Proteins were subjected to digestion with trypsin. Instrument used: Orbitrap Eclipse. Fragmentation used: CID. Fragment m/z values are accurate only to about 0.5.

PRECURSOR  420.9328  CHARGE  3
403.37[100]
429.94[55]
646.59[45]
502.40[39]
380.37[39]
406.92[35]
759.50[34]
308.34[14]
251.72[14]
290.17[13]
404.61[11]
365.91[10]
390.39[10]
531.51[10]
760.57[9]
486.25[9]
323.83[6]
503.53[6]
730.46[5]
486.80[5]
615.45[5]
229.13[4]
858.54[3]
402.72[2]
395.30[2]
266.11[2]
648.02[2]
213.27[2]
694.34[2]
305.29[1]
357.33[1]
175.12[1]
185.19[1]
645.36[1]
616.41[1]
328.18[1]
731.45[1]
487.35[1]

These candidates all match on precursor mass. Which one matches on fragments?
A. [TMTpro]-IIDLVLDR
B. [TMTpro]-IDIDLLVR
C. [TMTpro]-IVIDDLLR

Option: A; peptide: [TMTpro]-IIDLVLDR.

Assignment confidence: 0.99
Annotation: 251.72 y4++; 290.17 y2+; 308.34 y5++; 323.83 b3++; 365.91 y6++; 380.37 b4++; 390.39 a1+; 403.37 y3+; 429.94 b5++; 486.25 b6++; 502.40 y4+; 531.51 b2+; 615.45 y5+; 616.41 y5+ isotope; 646.59 b3+; 730.46 y6+; 731.45 y6+ isotope; 759.50 b4+; 760.57 b4+ isotope; 858.54 b5+